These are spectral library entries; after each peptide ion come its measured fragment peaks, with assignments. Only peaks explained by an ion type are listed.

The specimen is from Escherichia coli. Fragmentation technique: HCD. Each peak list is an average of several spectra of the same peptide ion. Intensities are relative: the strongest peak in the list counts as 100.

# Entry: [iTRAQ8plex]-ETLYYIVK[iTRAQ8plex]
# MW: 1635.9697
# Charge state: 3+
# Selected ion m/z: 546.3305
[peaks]
102.056 / 5 imm E
136.076 / 100 imm Y
305.210 / 7 whole tag
434.254 / 30 b1
451.317 / 34 y1
517.292 / 7 b2-H2O
535.302 / 14 b2
550.386 / 22 y2
620.392 / 5 a3
630.375 / 5 b3-H2O
648.388 / 25 b3
663.471 / 4 y3
783.455 / 5 a4
811.451 / 24 b4
974.515 / 8 b5
Probability correct: 99%

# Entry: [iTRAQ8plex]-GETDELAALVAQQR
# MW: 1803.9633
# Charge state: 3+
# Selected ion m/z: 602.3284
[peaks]
101.071 / 8 imm Q
102.055 / 23 imm E
157.134 / 10 internal-LA-CO
175.119 / 22 y1
185.129 / 11 internal-LA
245.077 / 10 internal-DE
286.151 / 13 y2-NH3
303.178 / 8 y2
305.209 / 9 whole tag
362.231 / 9 b1
431.237 / 16 y3
485.246 / 7 y4-NH3
491.274 / 19 b2
502.274 / 57 y4
592.323 / 9 b3
707.350 / 39 b4
714.427 / 32 y6
785.464 / 35 y7
808.396 / 10 a5
836.392 / 100 b5
856.502 / 24 y8
949.474 / 23 b6
1020.513 / 16 b7
1091.551 / 17 b8
Probability correct: 99%